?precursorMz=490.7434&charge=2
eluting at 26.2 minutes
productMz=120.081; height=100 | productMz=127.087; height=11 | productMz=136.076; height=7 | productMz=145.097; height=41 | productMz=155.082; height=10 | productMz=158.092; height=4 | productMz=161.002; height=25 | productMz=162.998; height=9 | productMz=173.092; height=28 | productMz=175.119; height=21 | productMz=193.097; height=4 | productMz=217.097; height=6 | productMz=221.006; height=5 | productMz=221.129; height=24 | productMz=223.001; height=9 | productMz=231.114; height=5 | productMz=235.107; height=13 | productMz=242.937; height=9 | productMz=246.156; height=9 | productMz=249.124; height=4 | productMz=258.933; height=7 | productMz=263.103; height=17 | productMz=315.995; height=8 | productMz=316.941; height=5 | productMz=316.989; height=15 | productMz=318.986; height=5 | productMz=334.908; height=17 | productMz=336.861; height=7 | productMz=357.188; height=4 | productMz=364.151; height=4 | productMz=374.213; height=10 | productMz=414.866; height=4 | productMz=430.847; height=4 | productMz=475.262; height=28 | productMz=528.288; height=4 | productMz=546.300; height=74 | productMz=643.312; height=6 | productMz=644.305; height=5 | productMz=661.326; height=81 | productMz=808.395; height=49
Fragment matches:
y1	175.119
y2	246.156
y3	374.213
y4	475.262
y5	546.300
y6	661.326
y7	808.395
b2	173.092
y1-NH3	158.092
y3-NH3	357.188
y5-H2O	528.288
y6-H2O	643.312
y6-NH3	644.305
b2-H2O	155.082
a2	145.097
internal TF-CO	221.129
internal TF-H2O	231.114
internal FD-CO	235.107
internal TF	249.124
internal FD	263.103
internal TFD	364.151
imm(F)	120.081
Call: ATFDATQAR
Confidence: 0.99
PTMs: none
Formula: C41H65N13O15
Monoisotopic mass: 979.4723 Da
Mass error: -0.1 ppm
Cleavages seen: 7 of 8
Neutral mass: 979.472 Da
Order not shown by the fragments: A1-T2

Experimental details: The study examines the function and protein binding partners of the bacterial sulfonolipid IOR-1A, an inhibitor of rosette formation in the choanoflagellate Salpingoeca rosetta. Synthetic photoaffinity IOR probes were applied to live cells or lysates of S. rosetta and of the bacteria Algoriphagus machipongonensis and Echinicola pacifica. After UV crosslinking, probe-bound proteins were enriched and identified by chemical proteomics. Digestion was done with trypsin.